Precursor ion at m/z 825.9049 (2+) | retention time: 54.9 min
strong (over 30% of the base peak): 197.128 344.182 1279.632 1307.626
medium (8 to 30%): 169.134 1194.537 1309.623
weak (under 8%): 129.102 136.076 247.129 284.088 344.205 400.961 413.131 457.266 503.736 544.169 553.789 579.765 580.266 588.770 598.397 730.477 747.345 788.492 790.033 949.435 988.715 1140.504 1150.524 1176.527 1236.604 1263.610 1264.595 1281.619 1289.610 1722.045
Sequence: LSDRSGMTTGSTLPVE (fairly high, 90%)
Modified residues: none; Precursor mass error: +1.3 ppm; Intensity explained: 84%; Backbone bonds with an ion: 6 of 15; Organism: Homo sapiens; Residues whose order the peaks leave open: L1-M7, S11-T12, V15-E16
Peak labels: 169.134 [internal PV-CO] | 197.128 [internal PV] | 247.129 [y2] | 344.182 [y3] | 457.266 [y4] | 503.736 [b10++] | 588.770 [b12-H2O++] | 747.345 [b7] | 949.435 [b9] | 1176.527 [b12-H2O] | 1194.537 [b12] | 1279.632 [a13] | 1289.610 [b13-H2O] | 1307.626 [b13]

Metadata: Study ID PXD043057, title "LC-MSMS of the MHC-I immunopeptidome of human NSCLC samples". Taxonomy: Homo sapiens. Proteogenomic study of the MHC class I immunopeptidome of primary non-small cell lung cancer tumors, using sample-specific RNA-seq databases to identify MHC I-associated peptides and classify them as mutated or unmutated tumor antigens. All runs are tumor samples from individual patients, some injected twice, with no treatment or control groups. The sample: material: lung tumor tissue; clinical group: non-small cell lung carcinoma; extract: MHC class I immunoprecipitation (W6/32), eluted peptides. These are peptides measured without any protease digest. MS instrument: orbitrap.